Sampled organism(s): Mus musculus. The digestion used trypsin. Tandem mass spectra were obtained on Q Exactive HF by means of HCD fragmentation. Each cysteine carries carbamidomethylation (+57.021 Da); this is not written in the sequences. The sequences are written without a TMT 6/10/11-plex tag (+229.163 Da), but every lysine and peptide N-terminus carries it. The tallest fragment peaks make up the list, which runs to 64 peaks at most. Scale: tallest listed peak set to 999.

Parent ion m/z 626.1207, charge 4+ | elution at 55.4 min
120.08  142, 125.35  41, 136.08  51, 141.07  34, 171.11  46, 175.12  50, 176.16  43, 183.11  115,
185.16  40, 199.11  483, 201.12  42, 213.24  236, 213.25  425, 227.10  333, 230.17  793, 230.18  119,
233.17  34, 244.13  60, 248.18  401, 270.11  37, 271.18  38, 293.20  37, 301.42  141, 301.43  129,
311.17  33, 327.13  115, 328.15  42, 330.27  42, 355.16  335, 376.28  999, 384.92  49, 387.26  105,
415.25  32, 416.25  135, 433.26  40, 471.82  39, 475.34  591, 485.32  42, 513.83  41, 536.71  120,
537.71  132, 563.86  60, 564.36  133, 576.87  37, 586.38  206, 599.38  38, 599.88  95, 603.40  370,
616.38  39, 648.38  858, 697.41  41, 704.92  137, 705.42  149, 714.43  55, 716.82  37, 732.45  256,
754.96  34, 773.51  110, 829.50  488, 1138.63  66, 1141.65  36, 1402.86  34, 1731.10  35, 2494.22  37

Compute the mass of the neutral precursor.
(m/z − 1.00728) × 4 = 2500.454 Da.

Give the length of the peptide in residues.
16 amino acid residues.

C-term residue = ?
Lysine (K)

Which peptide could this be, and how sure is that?
WKPVGM[Oxidation]ADLVTPEQVK - 0.90

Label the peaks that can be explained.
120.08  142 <?>, 125.35  41 <?>, 136.08  51 <?>, 141.07  34 <?>, 171.11  46 <?>, 175.12  50 <?>, 176.16  43 <?>, 183.11  115 <?>,
185.16  40 <?>, 199.11  483 <?>, 201.12  42 <?>, 213.24  236 <?>, 213.25  425 <?>, 227.10  333 <?>, 230.17  793 <whole tag>, 230.18  119 <?>,
233.17  34 <?>, 244.13  60 <?>, 248.18  401 <?>, 270.11  37 <?>, 271.18  38 <?>, 293.20  37 <?>, 301.42  141 <?>, 301.43  129 <?>,
311.17  33 <?>, 327.13  115 <?>, 328.15  42 <internal TPE>, 330.27  42 <?>, 355.16  335 <internal PEQ>, 376.28  999 <y1>, 384.92  49 <?>, 387.26  105 <b2 2+>,
415.25  32 <y5 2+>, 416.25  135 <b1>, 433.26  40 <?>, 471.82  39 <?>, 475.34  591 <y2>, 485.32  42 <b4 2+>, 513.83  41 <b5 2+>, 536.71  120 <?>,
537.71  132 <?>, 563.86  60 <?>, 564.36  133 <?>, 576.87  37 <?>, 586.38  206 <y3-NH3>, 599.38  38 <?>, 599.88  95 <?>, 603.40  370 <y3>,
616.38  39 <?>, 648.38  858 <?>, 697.41  41 <?>, 704.92  137 <?>, 705.42  149 <?>, 714.43  55 <y4-H2O>, 716.82  37 <?>, 732.45  256 <y4>,
754.96  34 <?>, 773.51  110 <b2>, 829.50  488 <y5>, 1138.63  66 <?>, 1141.65  36 <?>, 1402.86  34 <?>, 1731.10  35 <?>, 2494.22  37 <?>

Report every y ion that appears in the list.
y1, y2, y3, y4 and y5.

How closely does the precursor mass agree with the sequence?
Calculation gives m/z 626.1156, hence an error of +8.2 ppm.

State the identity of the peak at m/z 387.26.
m/z 387.26: b2 2+, the first 2 residues (WK), charge 2+.

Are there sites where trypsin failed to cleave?
None.